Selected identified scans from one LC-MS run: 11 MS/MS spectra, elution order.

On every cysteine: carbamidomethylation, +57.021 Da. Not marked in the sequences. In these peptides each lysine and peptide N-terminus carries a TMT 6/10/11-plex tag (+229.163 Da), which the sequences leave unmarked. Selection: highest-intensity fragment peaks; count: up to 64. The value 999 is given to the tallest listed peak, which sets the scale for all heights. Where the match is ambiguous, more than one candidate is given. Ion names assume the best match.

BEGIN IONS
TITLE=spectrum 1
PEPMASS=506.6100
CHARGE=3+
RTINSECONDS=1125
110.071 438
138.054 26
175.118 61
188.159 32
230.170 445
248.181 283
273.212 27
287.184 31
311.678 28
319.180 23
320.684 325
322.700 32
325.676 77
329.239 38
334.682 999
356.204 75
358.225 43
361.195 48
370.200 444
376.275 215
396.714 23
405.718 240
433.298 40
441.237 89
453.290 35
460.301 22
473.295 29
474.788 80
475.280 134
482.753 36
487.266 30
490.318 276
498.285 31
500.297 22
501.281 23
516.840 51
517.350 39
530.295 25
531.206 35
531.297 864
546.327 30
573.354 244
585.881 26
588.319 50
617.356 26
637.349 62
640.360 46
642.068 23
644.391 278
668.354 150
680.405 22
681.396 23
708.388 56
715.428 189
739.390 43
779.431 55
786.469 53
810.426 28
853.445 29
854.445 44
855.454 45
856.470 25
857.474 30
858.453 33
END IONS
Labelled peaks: 376.275 is y1 +K, 490.318 is y2 +N, 637.349 is y3 +M(+15.99), 319.180 is y3^2+, 708.388 is y4 +A, 779.431 is y5 +A, 329.239 is b1 +V, 531.297 is b3 +SD, 668.354 is b4 +H, 334.682 is b4^2+, 739.390 is b5 +A, 370.200 is b5^2+, 810.426 is b6 +A, 405.718 is b6^2+, 441.237 is b7^2+ +A, 473.295 is y2-17, 573.354 is y3-64, 644.391 is y4-64, 715.428 is y5-64, 786.469 is y6-64, 325.676 is b4-18^2+, 361.195 is b5-18^2+, 396.714 is b6-18^2+, 640.360 is a4, 110.071 is immonium H, 230.170 is intact tag
Top hit: VSDHAAAM(+15.99)NK
Confidence: 99%
Formula: C58[13C]8H110N16[15N]2O20S
Precursor error: +0.5 ppm
Cleavages seen: 8 of 9
Neutral mass: 1516.808 Da

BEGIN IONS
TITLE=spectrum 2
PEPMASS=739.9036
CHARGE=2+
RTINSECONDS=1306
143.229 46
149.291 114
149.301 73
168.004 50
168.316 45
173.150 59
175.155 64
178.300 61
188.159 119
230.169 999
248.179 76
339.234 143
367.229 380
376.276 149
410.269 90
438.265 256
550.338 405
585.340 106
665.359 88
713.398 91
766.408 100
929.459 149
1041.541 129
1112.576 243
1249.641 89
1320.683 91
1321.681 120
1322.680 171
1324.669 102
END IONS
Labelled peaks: 376.276 is y1 +K, 550.338 is y3 +SS, 665.359 is y4 +D, 766.408 is y5 +T, 1041.541 is y7 +FQ, 1112.576 is y8 +A, 367.229 is b1 +H, 438.265 is b2 +A, 585.340 is b3 +F, 713.398 is b4 +Q, 929.459 is b6 +TD, 339.234 is a1, 410.269 is a2, 230.169 is intact tag
Top hit: HAFQTDSSK
Confidence: 99%
Formula: C59[13C]8H105N15[15N]2O20
Precursor error: -0.3 ppm
Cleavages seen: 7 of 8
Neutral mass: 1477.793 Da

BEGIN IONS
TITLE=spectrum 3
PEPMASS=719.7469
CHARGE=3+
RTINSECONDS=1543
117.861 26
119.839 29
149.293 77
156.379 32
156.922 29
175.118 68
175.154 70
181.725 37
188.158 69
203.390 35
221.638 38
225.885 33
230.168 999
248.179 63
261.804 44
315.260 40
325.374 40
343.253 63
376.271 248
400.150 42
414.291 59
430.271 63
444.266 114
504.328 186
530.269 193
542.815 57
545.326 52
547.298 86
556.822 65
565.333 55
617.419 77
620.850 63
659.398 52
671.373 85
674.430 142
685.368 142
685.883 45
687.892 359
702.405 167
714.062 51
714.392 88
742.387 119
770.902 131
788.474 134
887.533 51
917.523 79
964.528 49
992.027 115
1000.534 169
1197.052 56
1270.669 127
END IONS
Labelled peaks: 376.271 is y1 +K, 504.328 is y2 +Q, 617.419 is y3 +I, 674.430 is y4 +G, 788.474 is y5 +N, 917.523 is y6 +E, 1270.669 is y9 +PQQ, 530.269 is b3 +NGE, 887.533 is b4 +K, 444.266 is b4^2+, 556.822 is b6^2+ +PQ, 620.850 is b7^2+ +Q, 685.368 is b8^2+ +E, 742.387 is b9^2+ +N, 770.902 is b10^2+ +G, 714.062 is p-17^3+, 230.168 is intact tag, 714.392 is p-17^3+ M+1
Top hit: NGEKPQQENGIQK
Confidence: 99%
Formula: C84[13C]12H160N23[15N]3O29
Precursor error: +1.4 ppm
Cleavages seen: 9 of 12
Neutral mass: 2156.219 Da

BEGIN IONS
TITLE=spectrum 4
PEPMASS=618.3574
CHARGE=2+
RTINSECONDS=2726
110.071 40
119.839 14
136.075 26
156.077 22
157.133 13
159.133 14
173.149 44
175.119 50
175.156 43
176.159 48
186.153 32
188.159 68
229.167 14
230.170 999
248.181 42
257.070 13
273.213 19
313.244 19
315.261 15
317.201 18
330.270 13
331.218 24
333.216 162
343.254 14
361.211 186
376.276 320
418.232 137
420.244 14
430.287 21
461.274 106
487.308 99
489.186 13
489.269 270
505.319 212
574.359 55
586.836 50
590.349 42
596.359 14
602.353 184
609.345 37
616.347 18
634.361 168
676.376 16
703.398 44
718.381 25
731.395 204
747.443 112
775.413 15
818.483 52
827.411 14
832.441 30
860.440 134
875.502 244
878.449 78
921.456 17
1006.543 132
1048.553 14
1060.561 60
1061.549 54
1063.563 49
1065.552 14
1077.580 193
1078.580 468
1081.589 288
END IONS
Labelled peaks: 376.276 is y1 +K, 505.319 is y2 +E, 634.361 is y3 +E, 747.443 is y4 +L, 818.483 is y5 +A, 875.502 is y6 +G, 361.211 is b1 +M, 418.232 is b2 +G, 489.269 is b3 +A, 602.353 is b4 +L, 731.395 is b5 +E, 860.440 is b6 +E, 487.308 is y2-18, 616.347 is y3-18, 333.216 is a1, 461.274 is a3, 574.359 is a4, 703.398 is a5, 832.441 is a6, 230.170 is intact tag
Top hit: MGALEEK
Confidence: 99%
Formula: C48[13C]8H96N10[15N]2O16S
Precursor error: +0.4 ppm
Cleavages seen: 6 of 6
Neutral mass: 1234.700 Da

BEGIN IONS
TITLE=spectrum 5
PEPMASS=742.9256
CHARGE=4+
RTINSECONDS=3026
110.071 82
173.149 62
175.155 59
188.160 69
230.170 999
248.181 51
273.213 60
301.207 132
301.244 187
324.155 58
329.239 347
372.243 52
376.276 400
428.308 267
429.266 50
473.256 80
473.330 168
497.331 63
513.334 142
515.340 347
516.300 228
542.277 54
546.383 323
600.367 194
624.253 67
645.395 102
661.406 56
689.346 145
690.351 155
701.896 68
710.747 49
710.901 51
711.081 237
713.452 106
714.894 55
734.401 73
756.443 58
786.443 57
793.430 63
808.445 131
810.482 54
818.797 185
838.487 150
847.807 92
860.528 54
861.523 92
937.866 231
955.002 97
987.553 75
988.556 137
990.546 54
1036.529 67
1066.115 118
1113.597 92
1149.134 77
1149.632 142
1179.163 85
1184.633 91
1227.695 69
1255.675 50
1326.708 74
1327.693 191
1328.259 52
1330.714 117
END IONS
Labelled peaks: 376.276 is y1 +K, 546.383 is y3 +AV, 661.406 is y4 +D, 645.395 is y8^2+, 1066.115 is y13^2+, 711.081 is y13^3+, 1179.163 is y15^2+ +PE, 786.443 is y15^3+, 1227.695 is y16^2+ +P, 818.797 is y16^3+, 847.807 is y17^3+ +S, 329.239 is b1 +V, 428.308 is b2 +V, 515.340 is b3 +S, 838.487 is b6 +PPE, 808.445 is b16^3+, 497.331 is b3-18, 301.244 is a1, 324.155 is int. PPE, 230.170 is intact tag
Top hit: VVSPPEPEKEEAAKEDAVK
Confidence: 90%
Formula: C121[13C]16H226N26[15N]4O41
Precursor error: -7.0 ppm
Cleavages seen: 9 of 18
Neutral mass: 2967.673 Da

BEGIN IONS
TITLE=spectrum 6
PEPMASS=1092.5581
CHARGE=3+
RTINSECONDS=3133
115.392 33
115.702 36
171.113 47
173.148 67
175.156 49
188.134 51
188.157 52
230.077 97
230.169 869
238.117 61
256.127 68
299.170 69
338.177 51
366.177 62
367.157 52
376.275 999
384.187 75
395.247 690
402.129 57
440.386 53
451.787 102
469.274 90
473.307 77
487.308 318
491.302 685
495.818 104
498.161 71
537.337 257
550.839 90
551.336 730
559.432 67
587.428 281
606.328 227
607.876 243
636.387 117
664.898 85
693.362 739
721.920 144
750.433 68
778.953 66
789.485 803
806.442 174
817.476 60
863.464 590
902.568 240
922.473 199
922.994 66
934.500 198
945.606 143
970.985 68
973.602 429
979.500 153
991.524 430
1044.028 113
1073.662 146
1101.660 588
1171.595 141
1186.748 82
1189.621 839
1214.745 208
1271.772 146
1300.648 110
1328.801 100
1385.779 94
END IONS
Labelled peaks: 376.275 is y1 +K, 491.302 is y2 +D, 606.328 is y3 +D, 693.362 is y4 +S, 806.442 is y5 +I, 863.464 is y6 +G, 934.500 is y7 +A, 991.524 is y8 +G, 1189.621 is y10 +PT, 587.428 is b1 +K, 789.485 is b3 +SD, 395.247 is b3^2+, 902.568 is b4 +L, 451.787 is b4^2+, 973.602 is b5 +A, 487.308 is b5^2+, 1101.660 is b6 +Q, 551.336 is b6^2+, 1214.745 is b7 +L, 607.876 is b7^2+, 1271.772 is b8 +G, 636.387 is b8^2+, 1328.801 is b9 +G, 664.898 is b9^2+, 721.920 is b11^2+ +GG, 750.433 is b12^2+ +G, 922.473 is b16^2+, 979.500 is b17^2+ +N, 1044.028 is b18^2+ +E, 1171.595 is b21^2+ +PTG, 338.177 is y4-18^2+, 1300.648 is y11-18, 970.985 is b17-17^2+, 559.432 is a1, 945.606 is a5, 1073.662 is a6, 1186.748 is a7, 171.113 is int. LG, 230.077 is int. DN, 238.117 is int. PTG-18, 256.127 is int. PTG, 299.170 is int. QLG, 384.187 is int. PTGAG, 230.169 is intact tag
Top hit: KSDLAQLGGGGGGGDDNEPTGAGISDDK
Confidence: 99%
Formula: C127[13C]12H226N35[15N]3O52
Precursor error: +0.1 ppm
Cleavages seen: 21 of 27
Neutral mass: 3274.652 Da

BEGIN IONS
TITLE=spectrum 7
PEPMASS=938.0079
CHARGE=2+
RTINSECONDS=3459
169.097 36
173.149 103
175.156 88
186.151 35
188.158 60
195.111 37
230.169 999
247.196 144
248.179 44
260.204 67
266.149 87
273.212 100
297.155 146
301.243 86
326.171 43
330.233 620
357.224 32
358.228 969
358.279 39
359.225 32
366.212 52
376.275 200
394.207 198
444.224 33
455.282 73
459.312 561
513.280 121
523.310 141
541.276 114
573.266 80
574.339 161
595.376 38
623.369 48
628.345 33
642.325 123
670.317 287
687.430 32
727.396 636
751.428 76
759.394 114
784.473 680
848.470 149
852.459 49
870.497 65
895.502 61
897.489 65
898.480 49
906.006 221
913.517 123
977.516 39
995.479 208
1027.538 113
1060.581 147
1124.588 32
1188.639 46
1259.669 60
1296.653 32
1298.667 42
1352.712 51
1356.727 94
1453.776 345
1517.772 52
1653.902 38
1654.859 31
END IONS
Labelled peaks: 376.275 is y1 +K, 523.310 is y2 +M(+15.99), 848.470 is y5 +PLD, 977.516 is y6 +E, 1517.772 is y11, 759.394 is y11^2+, 358.228 is b1 +Q, 455.282 is b2 +P, 623.369 is b4 +PA, 751.428 is b5 +Q, 1027.538 is b7 +FE, 1124.588 is b8 +P, 1352.712 is b10 +LD, 459.312 is y2-64, 574.339 is y3-64, 784.473 is y5-64, 913.517 is y6-64, 1060.581 is y7-64, 1188.639 is y8-64, 1356.727 is y10-64, 1453.776 is y11-64, 727.396 is y11-64^2+, 330.233 is a1, 595.376 is a4, 906.006 is p-64^2+, 266.149 is int. PPA, 297.155 is int. PAQ, 326.171 is int. PLD, 394.207 is int. PPAQ, 444.224 is int. PAQF, 541.276 is int. PPAQF, 573.266 is int. PAQFE, 670.317 is int. PPAQFE, 230.169 is intact tag
Top hit: QPPAQFEPLDM(+15.99)K
Confidence: 99%
Formula: C79[13C]8H137N17[15N]2O24S
Precursor error: -0.1 ppm
Cleavages seen: 9 of 11
Neutral mass: 1874.001 Da

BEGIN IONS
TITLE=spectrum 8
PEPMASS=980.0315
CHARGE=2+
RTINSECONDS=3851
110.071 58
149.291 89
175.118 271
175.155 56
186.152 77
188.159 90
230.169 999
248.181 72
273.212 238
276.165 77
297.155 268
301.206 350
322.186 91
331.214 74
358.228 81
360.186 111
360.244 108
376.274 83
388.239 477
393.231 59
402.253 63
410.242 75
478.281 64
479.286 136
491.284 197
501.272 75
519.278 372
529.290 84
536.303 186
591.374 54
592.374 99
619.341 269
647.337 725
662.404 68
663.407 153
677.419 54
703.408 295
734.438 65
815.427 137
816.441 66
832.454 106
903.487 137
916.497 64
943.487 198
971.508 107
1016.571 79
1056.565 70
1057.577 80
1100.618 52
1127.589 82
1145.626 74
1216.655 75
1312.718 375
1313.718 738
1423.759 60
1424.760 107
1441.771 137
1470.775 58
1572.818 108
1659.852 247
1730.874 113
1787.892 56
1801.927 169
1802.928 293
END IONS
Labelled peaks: 175.118 is y1 +R, 276.165 is y2 +T, 703.408 is y7, 832.454 is y8 +E, 903.487 is y9 +A, 1016.571 is y10 +I, 1312.718 is y13 +PAQ, 301.206 is b1 +A, 388.239 is b2 +S, 519.278 is b3 +M, 647.337 is b4 +Q, 815.427 is b6 +PA, 943.487 is b7 +Q, 1056.565 is b8 +I, 360.186 is y3-17, 1423.759 is y14-17, 501.272 is b3-18, 273.212 is a1, 360.244 is a2, 491.284 is a3, 619.341 is a4, 971.508 is p-17^2+, 297.155 is int. QPA, 230.169 is intact tag, 1057.577 is b8 M+1
Top hit: ASMQPAQIAEGVGITTR
Confidence: 99%
Formula: C80[13C]4H144N23[15N]O27S
Precursor error: +1.4 ppm
Cleavages seen: 11 of 16
Neutral mass: 1958.048 Da

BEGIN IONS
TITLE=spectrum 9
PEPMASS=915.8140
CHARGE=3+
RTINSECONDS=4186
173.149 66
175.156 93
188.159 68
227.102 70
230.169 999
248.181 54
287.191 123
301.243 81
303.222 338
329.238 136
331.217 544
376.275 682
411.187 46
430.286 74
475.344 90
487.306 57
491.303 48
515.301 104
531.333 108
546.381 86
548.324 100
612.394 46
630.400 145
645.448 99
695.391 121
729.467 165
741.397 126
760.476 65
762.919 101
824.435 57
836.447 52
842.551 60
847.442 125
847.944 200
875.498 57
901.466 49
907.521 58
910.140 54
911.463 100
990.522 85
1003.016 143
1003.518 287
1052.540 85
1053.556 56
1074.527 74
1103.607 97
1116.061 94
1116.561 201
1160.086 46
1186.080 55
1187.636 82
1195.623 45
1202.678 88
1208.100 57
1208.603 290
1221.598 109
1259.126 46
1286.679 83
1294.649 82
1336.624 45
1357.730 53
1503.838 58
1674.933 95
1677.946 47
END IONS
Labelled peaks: 376.275 is y1 +K, 491.303 is y2 +D, 548.324 is y3 +G, 695.391 is y4 +F, 824.435 is y5 +E, 911.463 is y6 +S, 1074.527 is y7 +Y, 1221.598 is y8 +F, 1336.624 is y9 +D, 847.442 is y10^2+ +K, 1003.016 is y13^2+ +PVD, 1116.061 is y15^2+ +PE, 1208.100 is y17^2+ +PS, 331.217 is b1 +T, 515.301 is b3 +PS, 741.397 is b5 +PE, 1052.540 is b8 +PVD, 762.919 is b10^2+ +KD, 836.447 is b11^2+ +F, 303.222 is a1, 487.306 is a3, 910.140 is p-17^3+, 411.187 is int. PSPE, 230.169 is intact tag, 847.944 is y10^2+ M+1, 1003.518 is y13^2+ M+1, 1116.561 is y15^2+ M+1
Top hit: TPSPEPVDKDFYSEFGDK
Confidence: 99%
Formula: C117[13C]12H192N23[15N]3O39
Precursor error: +1.7 ppm
Cleavages seen: 13 of 17
Neutral mass: 2744.420 Da

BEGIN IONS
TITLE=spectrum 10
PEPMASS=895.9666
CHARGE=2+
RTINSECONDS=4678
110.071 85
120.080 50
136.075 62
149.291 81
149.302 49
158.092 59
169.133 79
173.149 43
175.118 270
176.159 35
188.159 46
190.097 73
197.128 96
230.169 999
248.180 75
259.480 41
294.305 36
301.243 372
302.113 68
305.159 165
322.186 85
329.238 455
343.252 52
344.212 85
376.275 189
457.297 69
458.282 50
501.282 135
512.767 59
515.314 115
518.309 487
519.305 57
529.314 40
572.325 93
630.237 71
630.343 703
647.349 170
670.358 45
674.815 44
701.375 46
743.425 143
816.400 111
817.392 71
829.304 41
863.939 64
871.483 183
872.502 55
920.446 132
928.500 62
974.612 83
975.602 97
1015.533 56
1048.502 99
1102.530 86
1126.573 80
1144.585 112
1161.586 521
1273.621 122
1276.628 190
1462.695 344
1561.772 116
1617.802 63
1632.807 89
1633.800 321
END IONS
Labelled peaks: 175.118 is y1 +R, 322.186 is y2 +F, 518.309 is y4 +PV, 647.349 is y5 +E, 920.446 is y8 +GSE, 1048.502 is y9 +Q, 1161.586 is y10 +L, 1462.695 is y12 +WD, 329.238 is b1 +V, 515.314 is b2 +W, 630.343 is b3 +D, 743.425 is b4 +L, 871.483 is b5 +Q, 928.500 is b6 +G, 1015.533 is b7 +S, 1144.585 is b8 +E, 1273.621 is b9 +E, 158.092 is y1-17, 305.159 is y2-17, 501.282 is y4-17, 1126.573 is b8-18, 301.243 is a1, 169.133 is int. PV-28, 197.128 is int. PV, 302.113 is int. WD, 120.080 is immonium F, 230.169 is intact tag
Top hit: VWDLQGSEEPVFR
Confidence: 99%
Formula: C79[13C]4H124N19[15N]O24
Precursor error: -0.9 ppm
Cleavages seen: 11 of 12
Neutral mass: 1789.919 Da

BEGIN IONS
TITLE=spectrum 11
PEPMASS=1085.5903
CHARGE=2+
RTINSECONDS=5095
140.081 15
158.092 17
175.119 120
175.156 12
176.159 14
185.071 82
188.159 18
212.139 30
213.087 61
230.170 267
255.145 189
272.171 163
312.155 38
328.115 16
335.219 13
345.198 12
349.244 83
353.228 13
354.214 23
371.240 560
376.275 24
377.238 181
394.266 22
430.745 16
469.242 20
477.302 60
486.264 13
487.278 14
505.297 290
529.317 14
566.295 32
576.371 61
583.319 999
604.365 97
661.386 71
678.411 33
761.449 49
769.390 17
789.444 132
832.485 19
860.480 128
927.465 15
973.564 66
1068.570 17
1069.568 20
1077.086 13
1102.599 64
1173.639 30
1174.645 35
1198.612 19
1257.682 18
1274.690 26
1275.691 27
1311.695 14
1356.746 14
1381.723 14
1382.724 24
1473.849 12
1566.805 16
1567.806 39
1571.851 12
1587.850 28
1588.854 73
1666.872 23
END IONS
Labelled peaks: 175.119 is y1 +R, 272.171 is y2 +P, 371.240 is y3 +V, 486.264 is y4 +D, 583.319 is y5 +P, 1068.570 is y10, 1381.723 is y13 +AIE, 1566.805 is y15 +GQ, 377.238 is b1 +F, 505.297 is b2 +Q, 604.365 is b3 +V, 661.386 is b4 +G, 789.444 is b5 +Q, 860.480 is b6 +A, 973.564 is b7 +I, 1102.599 is b8 +E, 1173.639 is b9 +A, 1274.690 is b10 +T, 1587.850 is b13 +VVD, 158.092 is y1-17, 255.145 is y2-17, 353.228 is y3-18, 354.214 is y3-17, 469.242 is y4-17, 566.295 is y5-17, 1356.746 is b11-17, 349.244 is a1, 477.302 is a2, 576.371 is a3, 761.449 is a5, 832.485 is a6, 213.087 is int. DP, 312.155 is int. VDP, 328.115 is int. DPD, 230.170 is intact tag, 1069.568 is y10 M+1, 1174.645 is b9 M+1, 1275.691 is b10 M+1, 1382.724 is y13 M+1
Top hit: FQVGQAIEATVVDPDVPR
Confidence: 99%
Formula: C94[13C]4H157N24[15N]O30
Precursor error: +1.3 ppm
Cleavages seen: 15 of 17
Neutral mass: 2169.166 Da

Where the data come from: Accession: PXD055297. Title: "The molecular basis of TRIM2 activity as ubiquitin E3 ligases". The study covers Homo sapiens and Mus musculus. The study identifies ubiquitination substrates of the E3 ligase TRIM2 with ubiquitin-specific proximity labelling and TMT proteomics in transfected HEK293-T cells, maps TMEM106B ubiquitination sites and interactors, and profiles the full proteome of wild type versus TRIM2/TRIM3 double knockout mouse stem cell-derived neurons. Experimental condition: method: TMT isobaric labelling, high pH reversed-phase fractionation, nanoLC-MS/MS DDA; fraction: fraction 11. Digest: trypsin. MS/MS fragmentation: HCD.